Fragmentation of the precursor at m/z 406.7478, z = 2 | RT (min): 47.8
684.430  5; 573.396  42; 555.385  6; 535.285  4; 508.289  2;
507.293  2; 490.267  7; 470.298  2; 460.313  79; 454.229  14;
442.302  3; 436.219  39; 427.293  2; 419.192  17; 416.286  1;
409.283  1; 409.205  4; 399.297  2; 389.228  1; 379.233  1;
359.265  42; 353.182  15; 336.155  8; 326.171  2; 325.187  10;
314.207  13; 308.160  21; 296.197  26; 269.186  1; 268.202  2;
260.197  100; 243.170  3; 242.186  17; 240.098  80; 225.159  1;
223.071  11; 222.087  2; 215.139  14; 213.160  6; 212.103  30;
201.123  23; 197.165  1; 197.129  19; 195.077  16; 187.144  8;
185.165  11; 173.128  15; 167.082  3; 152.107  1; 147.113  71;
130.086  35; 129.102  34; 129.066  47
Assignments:
- 260.197: y2+
- 240.098: b2+
- 460.313: y4+
- 147.113: y1+
- 359.265: y3+
- 573.396: y5+
- 436.219: b4-H2O+
- 130.086: y1-NH3+
- 129.102: y1-H2O+
- 212.103: a2+
- 296.197: int(LTV-H2O)
- 201.123: int(TV)
- 197.129: int(LT-H2O)
- 242.186: y2-H2O+
- 173.128: int(TV-CO)
- 353.182: b3+
- 215.139: int(LT)
- 454.229: b4+
- 314.207: int(LTV)
- 223.071: b2-NH3+
- 185.165: int(VL-CO)
- 325.187: a3+
- 187.144: int(LT-CO)
- 336.155: b3-NH3+
- 555.385: y5-H2O+
- 213.160: int(VL)
- 684.430: y6-NH3+
- 535.285: b5-H2O+
- 243.170: y2-NH3+
- 442.302: y4-H2O+
- 427.293: int(LTVL)
- 222.087: b2-H2O+
Top candidate: [-17.0265]-QQLTVLK
Estimated probability: 99%
PTMs: cyclisation to pyroglutamate on the N-terminus
Formula: C37H65N9O11
Precursor mass error: +0.9 ppm
Explained intensity: 85%
Bonds covered: 5 of 6
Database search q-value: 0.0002
Protein match: Large ribosomal subunit protein bL21 (rplU, P9WHC3)
Protein positions: 92-98
Neutral mass: 811.481 Da

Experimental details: Species: Mycobacterium tuberculosis TBR27. Recorded for this sample: material: inner membrane domain fraction; medium: Middlebrook 7H9 with OADC. The proteins were cleaved with trypsin. MS/MS acquired on Q Exactive.